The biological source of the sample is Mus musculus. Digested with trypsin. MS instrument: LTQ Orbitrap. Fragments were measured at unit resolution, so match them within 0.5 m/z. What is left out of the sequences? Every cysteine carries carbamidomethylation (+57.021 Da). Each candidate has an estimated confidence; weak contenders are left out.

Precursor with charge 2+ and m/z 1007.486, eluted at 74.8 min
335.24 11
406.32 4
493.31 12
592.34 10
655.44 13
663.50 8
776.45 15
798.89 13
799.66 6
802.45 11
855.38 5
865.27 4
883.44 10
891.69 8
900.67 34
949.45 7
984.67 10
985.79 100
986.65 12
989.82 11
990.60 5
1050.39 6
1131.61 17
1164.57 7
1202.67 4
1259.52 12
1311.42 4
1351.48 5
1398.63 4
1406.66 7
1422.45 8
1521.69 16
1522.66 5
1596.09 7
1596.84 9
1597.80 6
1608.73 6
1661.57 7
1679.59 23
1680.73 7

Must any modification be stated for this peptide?
Yes: a heavy SILAC label on R19.

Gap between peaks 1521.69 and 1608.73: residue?
gap=87.04; residue=serine (S); residue mass=87.03

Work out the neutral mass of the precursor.
The calculation (m/z − 1.00728) × 2 returns 2012.957 Da.

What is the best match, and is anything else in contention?
AFMEEFGAEPELAVSAPGR(+6)
Assignment confidence: very strong

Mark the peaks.
1679.59 b16
1131.61 y11
1521.69 b14
776.45 y8
493.31 y5
1259.52 y13
335.24 y3
883.44 b8
592.34 y6
663.50 y7
1680.73 b16 13C
1406.66 y14
1608.73 b15
1351.48 b12
855.38 a8
1522.66 b14 13C
865.27 b8-H2O
406.32 y4
1202.67 y12

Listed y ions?
y3, y4, y5, y6, y7, y8, y11, y12, y13 and y14.

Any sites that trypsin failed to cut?
Missed cleavages: none.